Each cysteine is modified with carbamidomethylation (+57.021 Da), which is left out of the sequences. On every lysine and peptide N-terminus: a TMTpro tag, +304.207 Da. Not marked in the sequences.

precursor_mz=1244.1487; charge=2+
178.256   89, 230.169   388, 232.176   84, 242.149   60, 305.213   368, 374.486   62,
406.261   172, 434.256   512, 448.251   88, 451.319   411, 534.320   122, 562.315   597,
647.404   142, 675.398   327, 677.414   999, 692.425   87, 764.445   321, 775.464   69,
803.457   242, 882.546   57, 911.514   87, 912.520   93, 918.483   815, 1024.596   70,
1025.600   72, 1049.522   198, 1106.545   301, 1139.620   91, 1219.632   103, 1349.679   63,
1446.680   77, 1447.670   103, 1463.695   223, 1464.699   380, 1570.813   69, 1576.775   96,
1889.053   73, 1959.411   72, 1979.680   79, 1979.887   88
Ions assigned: 451.319 [y1 +K], 677.414 [y3 +PE], 764.445 [y4 +S], 911.514 [y5 +F], 1024.596 [y6 +L], 1139.620 [y7 +D], 434.256 [b1 +E], 562.315 [b2 +Q], 675.398 [b3 +L], 803.457 [b4 +Q], 918.483 [b5 +D], 1049.522 [b6 +M], 1106.545 [b7 +G], 1219.632 [b8 +L], 1463.695 [b10 +ED], 1576.775 [b11 +L], 1446.680 [b10-NH3], 406.261 [a1], 534.320 [a2], 647.404 [a3], 775.464 [a4], 242.149 [int. QL], 305.213 [tag ion], 912.520 [y5 isotope], 1025.600 [y6 isotope], 1464.699 [b10 isotope]
Peptide matches:
#1 EQLQDMGLEDLFSPEK	almost certain, 99%
Modifications: only the fixed ones | Formula: C97[13C]14H177N21[15N]4O36S | Monoisotopic mass: 2486.2860 Da | Intensity explained: 83% | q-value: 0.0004 | Stretches of unproven order: P14-E15

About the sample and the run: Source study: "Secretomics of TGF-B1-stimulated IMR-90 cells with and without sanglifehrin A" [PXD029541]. Source species: Homo sapiens. Conditions of this sample: strain: IMR-90; material: lung fibroblast culture supernatant (secretome); method: TMT multiplexed, Orbitrap Fusion Lumos; extract: tryptic peptides. Enzymatic digestion was performed using trypsin.